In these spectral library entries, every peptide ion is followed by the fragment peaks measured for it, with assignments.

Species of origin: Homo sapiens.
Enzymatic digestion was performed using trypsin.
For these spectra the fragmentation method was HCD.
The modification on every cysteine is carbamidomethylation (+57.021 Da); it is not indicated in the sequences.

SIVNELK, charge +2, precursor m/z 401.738
128.11(53) 129.10(49)(y1-H2O)
130.09(24)(y1-NH3) 147.11(57)(y1)
155.12(14) 169.06(13)
169.13(19) 173.13(1000)(a2)
175.12(47) 183.11(24)(b2-H2O)
187.07(27) 197.13(20)
201.12(143)(b2) 202.11(17)
214.12(80)(internal-VN) 244.09(52)(internal-NE)
251.64(84) 260.20(138)(y2)
306.16(31) 326.13(23)
343.16(224)(internal-VNE) 357.18(33)(internal-NEL)
371.23(52)(y3-H2O) 389.24(53)(y3)
405.23(34) 411.22(16)
428.25(19) 439.22(17)
456.25(39)(internal-IVNE) 486.26(33)(y4-NH3)
501.32(45) 502.28(168)
503.28(206)(y4) 514.26(14)
573.34(21) 585.33(22)(y5-NH3)
602.35(784)(y5) 715.44(13)(y6)
Confidence: near certain

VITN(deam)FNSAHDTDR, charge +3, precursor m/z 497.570
110.07(124)(immonium H) 116.07(29)
120.08(479)(immonium F) 129.07(36)
129.10(59) 130.09(30)
136.08(74) 141.10(84)
147.11(44) 158.09(31)(y1-NH3)
171.08(65) 175.12(364)(y1)
185.17(1000)(a2) 187.15(32)(internal-IT-CO)
189.09(81)(internal-TN(deam)-CO) 213.13(31)
213.16(205)(b2) 215.14(38)(internal-IT)
216.10(43) 217.08(222)(internal-TN(deam))
235.11(64)(internal-N(deam)F-CO) 257.16(37)
262.12(79)(internal-FN) 263.10(34)(internal-N(deam)F)
272.18(58) 288.14(45)
300.17(34) 313.18(87)
322.14(100)(y5(2+)) 348.69(53)
364.15(52)(internal-TN(deam)F) 391.20(185)(y3)
401.18(81)(y7(2+)) 433.22(27)
441.74(89) 449.69(41)(y8-NH3(2+))
458.20(140)(y8(2+)) 488.28(44)
506.22(206)(y4) 522.73(36)(y9-H2O(2+))
523.22(61)(y9-NH3(2+)) 531.74(300)(y9(2+))
580.74(35)(y10-NH3(2+)) 589.25(142)(y10(2+))
594.73(50) 622.26(41)
625.34(70) 630.77(55)(y11-H2O(2+))
631.26(151)(y11-NH3(2+)) 639.77(411)(y11(2+))
643.28(341)(y5) 644.77(55)
696.32(42)(y12(2+)) 696.38(208)
714.32(235)(y6) 801.35(333)(y7)
882.46(47) 888.35(27)
898.37(49)(y8-NH3) 915.40(235)(y8)
926.37(30) 1045.44(26)(y9-NH3)
1062.47(110)(y9) 1177.49(41)(y10)
Confidence: near certain

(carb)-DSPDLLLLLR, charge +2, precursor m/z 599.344
183.19(90) 185.09(144)(internal-SP)
213.09(486)(internal-PD) 228.13(77)
242.15(72) 246.07(93)(b2)
256.16(166) 277.08(94)
282.11(201)(internal-SPD-H2O) 286.14(104)
288.20(392)(y2) 297.12(83)
300.12(118)(internal-SPD) 302.24(96)
326.17(318)(internal-PDL) 328.19(79)
335.19(197) 371.19(326)
390.17(81) 401.29(594)(y3)
415.32(246) 439.25(197)(internal-PDLL)
440.14(321)(b4-H2O) 442.23(466)
458.15(125)(b4) 476.81(586)(y8(2+))
501.28(176) 511.32(89)(y9-H2O(2+))
514.37(1000)(y4) 532.32(96)
541.30(141) 545.30(619)
553.22(74)(b5-H2O) 568.84(94)
571.23(99)(b5) 572.31(127)
580.36(128) 582.36(93)
586.38(72) 588.33(175)
618.34(97) 627.45(967)(y5)
653.40(158) 657.42(92)
658.39(535) 669.37(573)
701.42(143) 724.43(169)
728.46(116) 731.42(173)
740.40(121) 740.53(713)(y6)
746.42(131) 757.45(251)
789.45(103) 814.50(84)
828.49(165) 837.52(82)
855.56(726)(y7) 931.50(71)
943.52(457) 952.62(626)(y8)
1039.65(104)(y9) 1042.58(164)
Confidence: near certain